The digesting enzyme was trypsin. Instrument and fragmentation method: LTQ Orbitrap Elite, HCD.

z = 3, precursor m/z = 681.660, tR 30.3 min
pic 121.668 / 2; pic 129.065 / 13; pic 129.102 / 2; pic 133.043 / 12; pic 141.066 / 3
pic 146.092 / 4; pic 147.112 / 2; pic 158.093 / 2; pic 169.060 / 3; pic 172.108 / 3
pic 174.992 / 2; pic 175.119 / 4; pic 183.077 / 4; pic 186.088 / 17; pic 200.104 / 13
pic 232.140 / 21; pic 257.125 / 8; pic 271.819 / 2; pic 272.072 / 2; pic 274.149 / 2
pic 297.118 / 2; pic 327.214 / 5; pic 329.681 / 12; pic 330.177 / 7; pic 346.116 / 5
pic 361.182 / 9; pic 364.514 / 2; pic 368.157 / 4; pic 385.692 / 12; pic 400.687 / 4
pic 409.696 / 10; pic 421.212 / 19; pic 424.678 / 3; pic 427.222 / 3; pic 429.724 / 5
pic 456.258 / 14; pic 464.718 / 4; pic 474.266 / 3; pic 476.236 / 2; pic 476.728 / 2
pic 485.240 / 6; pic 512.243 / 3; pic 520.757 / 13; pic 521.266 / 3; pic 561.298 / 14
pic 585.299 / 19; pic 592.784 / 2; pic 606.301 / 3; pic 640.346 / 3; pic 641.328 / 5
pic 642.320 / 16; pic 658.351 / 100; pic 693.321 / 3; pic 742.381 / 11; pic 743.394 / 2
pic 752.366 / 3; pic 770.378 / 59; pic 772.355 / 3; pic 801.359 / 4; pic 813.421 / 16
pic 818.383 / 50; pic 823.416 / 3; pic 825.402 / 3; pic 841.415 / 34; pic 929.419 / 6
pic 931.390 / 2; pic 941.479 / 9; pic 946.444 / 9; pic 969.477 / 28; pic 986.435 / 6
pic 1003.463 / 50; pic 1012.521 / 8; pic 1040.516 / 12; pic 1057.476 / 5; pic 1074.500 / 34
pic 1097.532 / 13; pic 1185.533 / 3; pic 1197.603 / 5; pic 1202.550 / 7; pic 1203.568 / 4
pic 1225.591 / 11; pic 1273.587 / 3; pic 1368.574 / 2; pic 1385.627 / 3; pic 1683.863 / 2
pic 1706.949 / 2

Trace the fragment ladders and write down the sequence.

The neutral mass of the precursor (m/z 681.660, 3+) is 2041.958 Da.

Here is the y series, read from the C-terminus and starting from water plus a proton (19.018):
y1 175.119: +156.101 = R
y2 232.140: +57.021 = G
y3 361.182: +129.042 = E
y4 474.266: +113.084 = L/I
y5 561.298: +87.032 = S
y6 658.351: +97.053 = P
y7 818.383: +160.032 = C(+57.02)
y8 946.444: +128.061 = Q
y9 1003.463: +57.019 = G
y10 1074.500: +71.037 = A
y11 1202.550: +128.050 = Q
y12 1273.587: +71.037 = A
Beyond the last y ion, up to the whole peptide (MH+): 769.38 = a stretch that the mass alone does not identify

Stepping through the b ions from the N-terminus, beginning from a proton (1.007):
b? 327.214: +326.207 = a stretch that the mass alone does not identify
b? 456.258: +129.044 = E
b? 585.299: +129.041 = E
b? 642.320: +57.021 = G
b? 770.378: +128.058 = Q
b? 841.415: +71.037 = A
b? 969.477: +128.062 = Q
b? 1040.516: +71.039 = A
b? 1097.532: +57.016 = G
b? 1225.591: +128.059 = Q
b? 1385.627: +160.036 = C(+57.02)

What the steps support is {326.207}EEGQAQAGQC[Carbamidomethyl]PSLEGR; they leave the rest open. Any L could be I.

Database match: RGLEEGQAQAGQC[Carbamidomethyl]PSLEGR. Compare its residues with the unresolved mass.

326.207 = RGL (calculated 326.207)
Total: 2041.960 Da calculated, 2041.958 Da from the precursor.

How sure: 0.99
Assignments: int(AG) = 129.065, immonium C(cam) = 133.043, y1-NH3 = 158.093, int(QA-CO) = 172.108, y1 = 175.119, int(GQ) = 186.088, int(QA) = 200.104, y2 = 232.140, int(GQA) = 257.125, b3 = 327.214, y6(2+) = 329.681, int(GQC[Carbamidomethyl]) = 346.116, y3 = 361.182, b7(2+) = 385.692, y7-H2O(2+) = 400.687, y7(2+) = 409.696, b8(2+) = 421.212, b4 = 456.258, y8-H2O(2+) = 464.718, y4 = 474.266, b9-H2O(2+) = 476.236, b9-NH3(2+) = 476.728, b9(2+) = 485.240, b10-NH3(2+) = 512.243, b10(2+) = 520.757, y5 = 561.298, b5 = 585.299, y6-H2O = 640.346, y6-NH3 = 641.328, b6 = 642.320, y6 = 658.351, b13(2+) = 693.321, a7 = 742.381, b7-H2O = 752.366, b7 = 770.378, y7-NH3 = 801.359, a8 = 813.421, y7 = 818.383, b8 = 841.415, y8-NH3 = 929.419, a9 = 941.479, y8 = 946.444, b9 = 969.477, y9-NH3 = 986.435, y9 = 1003.463, a10 = 1012.521, b10 = 1040.516, y10-NH3 = 1057.476, y10 = 1074.500, b11 = 1097.532, y11-NH3 = 1185.533, a12 = 1197.603, y11 = 1202.550, b12 = 1225.591, y12 = 1273.587, b13 = 1385.627